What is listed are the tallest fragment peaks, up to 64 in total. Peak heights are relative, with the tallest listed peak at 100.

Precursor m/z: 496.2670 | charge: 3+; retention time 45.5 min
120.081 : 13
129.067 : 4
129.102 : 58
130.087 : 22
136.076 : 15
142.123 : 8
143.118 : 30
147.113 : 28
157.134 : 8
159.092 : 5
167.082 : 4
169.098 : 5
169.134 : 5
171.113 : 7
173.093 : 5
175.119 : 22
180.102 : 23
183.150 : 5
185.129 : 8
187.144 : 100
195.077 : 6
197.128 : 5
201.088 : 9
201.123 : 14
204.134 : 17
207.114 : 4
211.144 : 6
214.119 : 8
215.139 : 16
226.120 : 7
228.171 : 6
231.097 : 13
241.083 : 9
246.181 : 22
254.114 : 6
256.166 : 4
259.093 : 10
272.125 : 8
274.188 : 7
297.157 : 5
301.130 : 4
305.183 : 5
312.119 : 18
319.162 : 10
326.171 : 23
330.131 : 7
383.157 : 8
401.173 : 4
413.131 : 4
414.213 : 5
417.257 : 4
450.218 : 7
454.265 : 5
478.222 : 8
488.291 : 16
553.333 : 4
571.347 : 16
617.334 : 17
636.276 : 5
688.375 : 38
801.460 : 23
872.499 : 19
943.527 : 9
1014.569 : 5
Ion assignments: [(175.119, "y1 +R"), (417.257, "y3 +NK"), (488.291, "y4 +A"), (617.334, "y5 +E"), (688.375, "y6 +A"), (801.460, "y7 +L"), (872.499, "y8 +A"), (943.527, "y9 +A"), (1014.569, "y10 +A"), (215.139, "b2 +TL"), (197.128, "b2-H2O"), (326.171, "b3-H2O"), (187.144, "a2"), (214.119, "internal AAA"), (254.114, "internal EAA-H2O"), (256.166, "internal AAL"), (272.125, "internal EAA"), (312.119, "internal EEA-H2O"), (330.131, "internal EEA")]
Best candidate: TLEEAAALAEANKR - very high, 99%
Modifications: none | Formula: C62H107N19O23 | Bond coverage: 10 of 13 | Protein: Glycine--tRNA ligase beta subunit (glyS, B4EZ95) | Position in protein: 572-585 | Organism: Proteus mirabilis | Order not fixed by the main ion series: T1-L2, N12-K13

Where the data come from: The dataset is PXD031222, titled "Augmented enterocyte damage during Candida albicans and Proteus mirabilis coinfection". Species in the dataset: Candida albicans and Proteus mirabilis HI4320. Sample conditions: strain: HI4320; medium: KBM cell culture medium; treatment: none (unconditioned medium); time: 5 h. The peptides come from proteins digested with trypsin. What were the spectra measured on? Q Exactive HF.